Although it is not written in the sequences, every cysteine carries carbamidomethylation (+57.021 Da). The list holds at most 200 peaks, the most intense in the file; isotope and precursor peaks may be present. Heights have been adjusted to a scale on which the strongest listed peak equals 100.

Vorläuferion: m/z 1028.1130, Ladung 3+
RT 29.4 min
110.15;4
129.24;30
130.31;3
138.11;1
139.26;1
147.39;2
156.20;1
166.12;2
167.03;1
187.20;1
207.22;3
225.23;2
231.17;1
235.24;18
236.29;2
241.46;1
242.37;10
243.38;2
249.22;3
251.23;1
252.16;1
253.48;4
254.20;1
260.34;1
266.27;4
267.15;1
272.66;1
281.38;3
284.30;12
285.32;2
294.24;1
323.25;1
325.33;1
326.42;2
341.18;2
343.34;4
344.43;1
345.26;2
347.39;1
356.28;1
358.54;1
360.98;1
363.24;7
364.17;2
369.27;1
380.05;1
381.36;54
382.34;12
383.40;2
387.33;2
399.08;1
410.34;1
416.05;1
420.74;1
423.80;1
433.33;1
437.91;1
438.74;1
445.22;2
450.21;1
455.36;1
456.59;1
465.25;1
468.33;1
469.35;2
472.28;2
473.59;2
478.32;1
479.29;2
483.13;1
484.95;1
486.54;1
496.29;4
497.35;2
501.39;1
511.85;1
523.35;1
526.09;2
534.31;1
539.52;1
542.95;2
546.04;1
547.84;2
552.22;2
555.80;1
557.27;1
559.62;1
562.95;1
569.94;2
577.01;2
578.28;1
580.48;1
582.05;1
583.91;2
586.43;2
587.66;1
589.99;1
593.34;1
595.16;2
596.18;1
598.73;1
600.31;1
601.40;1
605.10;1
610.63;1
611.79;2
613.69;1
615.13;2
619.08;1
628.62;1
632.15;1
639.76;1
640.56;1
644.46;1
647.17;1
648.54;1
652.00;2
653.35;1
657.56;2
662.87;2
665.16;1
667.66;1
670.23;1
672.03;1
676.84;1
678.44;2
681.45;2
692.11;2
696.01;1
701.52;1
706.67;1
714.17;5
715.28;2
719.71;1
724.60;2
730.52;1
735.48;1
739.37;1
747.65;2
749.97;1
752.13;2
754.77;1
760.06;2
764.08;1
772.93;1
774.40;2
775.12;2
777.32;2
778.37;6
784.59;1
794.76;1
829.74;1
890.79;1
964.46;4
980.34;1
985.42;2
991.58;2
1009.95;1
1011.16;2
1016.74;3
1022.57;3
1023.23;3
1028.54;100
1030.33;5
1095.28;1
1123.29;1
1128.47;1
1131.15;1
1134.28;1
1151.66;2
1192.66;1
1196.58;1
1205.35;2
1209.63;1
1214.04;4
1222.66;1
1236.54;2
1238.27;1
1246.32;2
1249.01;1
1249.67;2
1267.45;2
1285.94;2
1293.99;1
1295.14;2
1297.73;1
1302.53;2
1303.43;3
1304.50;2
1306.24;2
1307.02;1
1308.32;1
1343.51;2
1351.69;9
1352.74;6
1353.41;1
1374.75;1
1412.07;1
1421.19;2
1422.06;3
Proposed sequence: LKTENAGDQHGGGGGGGSGAAGGGGGEN[+0.9840]YDDPHK [0.80]
Neutral mass: 3081.317 Da
Peaks accounted for:
ion	m/z
immonium H	110.15
y1-H2O	129.24
b2	242.37
y2	284.30
b3	343.34
y3-H2O	363.24
y3-H2O 13C	364.17
y3	381.36
y3 13C	382.34
b4	472.28
y4	496.29
b5	586.43
b6	657.56
y6	774.40
b11	1151.66
b31²⁺ or a15	1351.69

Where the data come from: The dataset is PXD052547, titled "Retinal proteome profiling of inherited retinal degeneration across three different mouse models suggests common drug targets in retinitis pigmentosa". organism=Mus musculus. The study profiles the retinal proteome of three inherited retinal degeneration mouse models (rd10, RhoP23H/WT and Rpe65 knockout) against age- and sex-matched wild-type mice to find shared disease pathways and drug targets in retinitis pigmentosa. Cohorts were raised at two institutions and measured in three facilities with data-dependent or data-independent acquisition. The runs here are P23H heterozygous retinas from one data-dependent acquisition cohort. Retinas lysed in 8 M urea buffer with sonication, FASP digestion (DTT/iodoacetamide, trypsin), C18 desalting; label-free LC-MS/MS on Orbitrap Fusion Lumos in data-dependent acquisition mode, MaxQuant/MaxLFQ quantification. Sample conditions: material: retina; genotype: RhoP23H/WT heterozygous; health: retinitis pigmentosa model (autosomal dominant). The digest was prepared with trypsin. Run on Orbitrap Fusion Lumos, fragmented with HCD. Fragment tolerance: 0.5 m/z.